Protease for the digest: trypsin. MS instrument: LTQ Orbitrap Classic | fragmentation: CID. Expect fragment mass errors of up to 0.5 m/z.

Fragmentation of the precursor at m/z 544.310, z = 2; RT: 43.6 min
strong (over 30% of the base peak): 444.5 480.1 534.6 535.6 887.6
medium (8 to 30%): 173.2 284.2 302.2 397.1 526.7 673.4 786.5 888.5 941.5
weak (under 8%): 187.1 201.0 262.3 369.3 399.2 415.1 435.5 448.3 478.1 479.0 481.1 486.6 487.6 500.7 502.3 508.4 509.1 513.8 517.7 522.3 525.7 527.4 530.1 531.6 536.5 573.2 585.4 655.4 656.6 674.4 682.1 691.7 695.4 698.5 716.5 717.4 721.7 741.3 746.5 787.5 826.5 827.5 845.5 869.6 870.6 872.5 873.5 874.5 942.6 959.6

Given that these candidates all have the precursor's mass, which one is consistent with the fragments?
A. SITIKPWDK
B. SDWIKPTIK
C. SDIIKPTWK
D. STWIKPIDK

A

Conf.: 99%
Annotation:
173.2	a2+
262.3	y2+
284.2	b3-H2O+
302.2	b3+
397.1	b4-H2O+
444.5	y7++
448.3	y3+
527.4	y4-H2O+
535.6	precursor-H2O++
655.4	y5-H2O+
656.6	y5-H2O+ isotope
673.4	y5+
674.4	y5+ isotope
786.5	y6+
787.5	y6+ isotope
826.5	b7+
869.6	y7-H2O+
887.6	y7+
888.5	y7+ isotope
941.5	b8+
942.6	b8+ isotope